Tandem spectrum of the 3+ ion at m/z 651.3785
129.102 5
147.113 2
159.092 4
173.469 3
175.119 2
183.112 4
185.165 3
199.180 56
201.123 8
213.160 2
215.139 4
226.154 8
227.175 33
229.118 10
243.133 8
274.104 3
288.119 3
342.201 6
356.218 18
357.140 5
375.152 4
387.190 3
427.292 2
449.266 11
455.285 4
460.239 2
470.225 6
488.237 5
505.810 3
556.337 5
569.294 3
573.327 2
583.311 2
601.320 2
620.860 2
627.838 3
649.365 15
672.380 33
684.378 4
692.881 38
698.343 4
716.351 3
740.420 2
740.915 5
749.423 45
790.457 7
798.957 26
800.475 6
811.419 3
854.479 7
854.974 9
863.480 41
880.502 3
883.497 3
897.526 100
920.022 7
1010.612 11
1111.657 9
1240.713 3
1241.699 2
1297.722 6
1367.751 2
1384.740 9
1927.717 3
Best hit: LLEVLSGETLPKPTK(gg)GR, probability 98%
PTMs: a diglycine remnant of ubiquitin on K15
Matched intensity: 87%
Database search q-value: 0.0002
Protein's organism: Mus musculus
Ion assignments: 175.119 is y1 | 672.380 is y5 | 800.475 is y6 | 897.526 is y7 | 449.266 is y7^2 | 1010.612 is y8 | 505.810 is y8^2 | 1111.657 is y9 | 556.337 is y9^2 | 1240.713 is y10 | 620.860 is y10^2 | 1297.722 is y11 | 649.365 is y11^2 | 692.881 is y12^2 | 749.423 is y13^2 | 798.957 is y14^2 | 863.480 is y15^2 | 920.022 is y16^2 | 227.175 is b2 | 356.218 is b3 | 455.285 is b4 | 880.502 is y7-NH3 | 740.420 is y13-H2O^2 | 740.915 is y13-NH3^2 | 854.479 is y15-H2O^2 | 199.180 is a2 | 427.292 is a4 | 183.112 is internal LS-H2O | 185.165 is internal VL-CO | 201.123 is internal LS | 213.160 is internal VL | 215.139 is internal TL | 226.154 is internal PK | 229.118 is internal EV | 243.133 is internal LE | 274.104 is internal SGE | 288.119 is internal GET | 342.201 is internal LEV | 375.152 is internal SGET | 387.190 is internal LSGE | 854.974 is y15-H2O^2+i

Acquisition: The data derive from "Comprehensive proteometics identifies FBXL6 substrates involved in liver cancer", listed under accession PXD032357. Organism: Mus musculus. Conditions of this sample: material: liver tissue; health: tumour-adjacent tissue. For digestion, trypsin was used. The instrument in this experiment was Orbitrap Fusion; ions were fragmented by HCD.